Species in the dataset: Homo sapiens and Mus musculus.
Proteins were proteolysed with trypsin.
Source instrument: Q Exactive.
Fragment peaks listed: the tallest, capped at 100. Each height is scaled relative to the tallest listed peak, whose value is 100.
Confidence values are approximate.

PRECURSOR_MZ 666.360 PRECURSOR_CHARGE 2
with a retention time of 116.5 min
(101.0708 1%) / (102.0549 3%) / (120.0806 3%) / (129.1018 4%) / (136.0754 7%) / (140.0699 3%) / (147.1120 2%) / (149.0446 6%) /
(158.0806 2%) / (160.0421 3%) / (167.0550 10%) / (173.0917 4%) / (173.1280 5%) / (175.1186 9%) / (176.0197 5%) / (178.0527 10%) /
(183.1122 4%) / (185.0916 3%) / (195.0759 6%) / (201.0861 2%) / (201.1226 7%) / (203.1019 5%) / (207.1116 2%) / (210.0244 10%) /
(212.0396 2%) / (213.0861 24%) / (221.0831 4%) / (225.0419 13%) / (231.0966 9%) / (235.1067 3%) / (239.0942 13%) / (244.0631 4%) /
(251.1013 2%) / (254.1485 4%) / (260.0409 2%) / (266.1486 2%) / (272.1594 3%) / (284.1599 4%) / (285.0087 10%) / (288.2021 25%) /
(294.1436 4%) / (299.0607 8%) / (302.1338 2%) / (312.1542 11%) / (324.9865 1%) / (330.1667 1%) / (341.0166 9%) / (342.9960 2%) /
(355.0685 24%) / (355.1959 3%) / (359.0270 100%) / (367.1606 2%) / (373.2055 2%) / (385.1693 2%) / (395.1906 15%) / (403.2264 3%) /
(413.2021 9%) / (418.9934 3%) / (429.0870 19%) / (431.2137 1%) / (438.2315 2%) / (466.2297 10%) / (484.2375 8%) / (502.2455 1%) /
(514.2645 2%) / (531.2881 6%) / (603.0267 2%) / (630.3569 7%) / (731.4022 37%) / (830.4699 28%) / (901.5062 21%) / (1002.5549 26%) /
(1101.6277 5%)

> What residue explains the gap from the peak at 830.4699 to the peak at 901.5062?
The observed gap, 71.0363, agrees with the residue mass of alanine (A), 71.0371.

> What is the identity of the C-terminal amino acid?
Arginine [R].

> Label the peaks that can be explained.
y1 +R at 175.1186; y2 +L at 288.2021; y3 +D at 403.2264; y4 +Q at 531.2881; y5 +V at 630.3569; y6 +T at 731.4022; y7 +V at 830.4699; y8 +A at 901.5062; y9 +T at 1002.5549; y10 +V at 1101.6277; b2 +ET at 231.0966; b3 +V at 330.1667; b4 +T at 431.2137; b5 +A at 502.2455; y4-NH3 at 514.2645; b2-H2O at 213.0861; b3-H2O at 312.1542; b4-H2O at 413.2021; b5-H2O at 484.2375; a1 at 102.0549; a2 at 203.1019; int. VTA-H2O at 254.1485; int. VTA at 272.1594; int. TVTA at 373.2055; immonium Q at 101.0708

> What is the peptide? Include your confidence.
ETVTAVTVQDLR
Confidence: 99%

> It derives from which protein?
Titin (TTN, Q8WZ42, Homo sapiens), residues 30649 to 30660.

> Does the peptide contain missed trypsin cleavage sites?
None.